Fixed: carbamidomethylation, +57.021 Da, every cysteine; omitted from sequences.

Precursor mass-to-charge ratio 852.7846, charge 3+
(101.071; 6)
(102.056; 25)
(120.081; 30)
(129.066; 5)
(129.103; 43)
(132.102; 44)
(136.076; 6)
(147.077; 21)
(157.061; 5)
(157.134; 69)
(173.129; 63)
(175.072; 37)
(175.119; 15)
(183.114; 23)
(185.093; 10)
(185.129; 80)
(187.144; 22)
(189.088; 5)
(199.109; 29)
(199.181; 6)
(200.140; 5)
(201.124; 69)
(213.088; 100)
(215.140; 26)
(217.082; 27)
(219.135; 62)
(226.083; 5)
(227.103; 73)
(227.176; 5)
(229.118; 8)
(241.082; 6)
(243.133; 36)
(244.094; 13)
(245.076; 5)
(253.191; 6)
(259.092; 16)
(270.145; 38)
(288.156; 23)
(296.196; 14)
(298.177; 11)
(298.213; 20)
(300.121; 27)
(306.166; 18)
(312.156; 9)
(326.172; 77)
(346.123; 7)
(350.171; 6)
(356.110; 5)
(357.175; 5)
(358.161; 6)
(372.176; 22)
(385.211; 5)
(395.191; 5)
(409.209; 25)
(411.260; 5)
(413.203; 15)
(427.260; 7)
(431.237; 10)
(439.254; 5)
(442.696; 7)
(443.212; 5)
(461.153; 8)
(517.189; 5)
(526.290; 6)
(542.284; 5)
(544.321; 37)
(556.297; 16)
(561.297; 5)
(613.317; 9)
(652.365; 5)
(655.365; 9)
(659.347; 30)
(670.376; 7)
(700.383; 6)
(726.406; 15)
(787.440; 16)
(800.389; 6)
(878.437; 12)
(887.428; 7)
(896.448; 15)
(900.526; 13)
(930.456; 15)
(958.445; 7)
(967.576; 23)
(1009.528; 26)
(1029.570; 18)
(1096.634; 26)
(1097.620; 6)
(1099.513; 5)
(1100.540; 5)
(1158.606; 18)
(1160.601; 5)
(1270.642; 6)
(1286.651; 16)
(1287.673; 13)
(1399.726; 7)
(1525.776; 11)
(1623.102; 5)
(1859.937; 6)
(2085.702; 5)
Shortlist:
1. ALLEEVAKIEGENESPDLISLSSL, probability 99%
Molecular formula: C111H186N26O42; Calculated monoisotopic mass: 2555.3218 Da; Error: +4.0 ppm; Explained intensity: 37%; Backbone bonds with an ion: 13 of 23; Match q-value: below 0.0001; Neutral mass: 2555.332 Da; Residues the ladder does not order: A1-L2, K8-I9, G11-N13, S15-L21
Peak annotations:
132.102 → y1
219.135 → y2
306.166 → y3
1160.601 → y11
185.129 → b2
298.213 → b3
427.260 → b4
556.297 → b5
655.365 → b6
726.406 → b7
967.576 → b9
1096.634 → b10
1525.776 → b14
201.124 → y2-H2O
288.156 → y3-H2O
157.134 → a2
300.121 → int. SPD
326.172 → int. PDL
358.161 → int. EEV
372.176 → int. LEE
413.203 → int. SPDL
439.254 → int. PDLI
526.290 → int. PDLIS
102.056 → imm. E
Likely also present: KIDGFSFTIPEVTISEEDIQEELKDIQQR, 4+, precursor 852.69. Ions: y1 175.119, y3 431.237, y4 544.321, y5 659.347, y6 787.440, b8 896.448, y7 900.526, y8 1029.570, y9 1158.606

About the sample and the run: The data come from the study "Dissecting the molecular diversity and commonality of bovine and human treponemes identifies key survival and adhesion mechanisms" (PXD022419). Digest: trypsin. Measured on Q Exactive.